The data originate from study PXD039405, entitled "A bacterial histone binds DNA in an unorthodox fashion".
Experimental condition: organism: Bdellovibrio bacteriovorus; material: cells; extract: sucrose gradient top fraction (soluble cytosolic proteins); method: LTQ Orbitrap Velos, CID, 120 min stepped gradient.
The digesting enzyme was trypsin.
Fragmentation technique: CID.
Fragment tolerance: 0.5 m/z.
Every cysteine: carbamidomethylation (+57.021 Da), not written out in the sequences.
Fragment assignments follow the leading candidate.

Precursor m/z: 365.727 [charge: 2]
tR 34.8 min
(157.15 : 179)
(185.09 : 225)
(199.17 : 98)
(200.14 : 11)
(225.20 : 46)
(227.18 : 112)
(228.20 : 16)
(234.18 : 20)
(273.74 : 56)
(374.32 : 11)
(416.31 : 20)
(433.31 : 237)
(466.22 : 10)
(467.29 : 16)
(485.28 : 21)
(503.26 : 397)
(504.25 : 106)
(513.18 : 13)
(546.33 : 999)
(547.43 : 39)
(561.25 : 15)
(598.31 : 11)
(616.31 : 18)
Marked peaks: y(2) (234.18), y(4) (433.31), y(5) (546.33), y(5) 2+ (273.74), b(2) (185.09), y(4)-NH3 (416.31), a(2) (157.15), y(5) iso1 (547.43)
Possible identities: {"ALLAQSK": "highly likely, 90%"}
PTMs: none
Monoisotopic mass: 729.4385 Da
Matched intensity: 66%
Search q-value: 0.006
Protein match: Valine--tRNA ligase (valS, Q6MQK8)
Measured neutral mass: 729.439 Da
Order not fixed by the main ion series: A1-L2, A4-Q5, S6-K7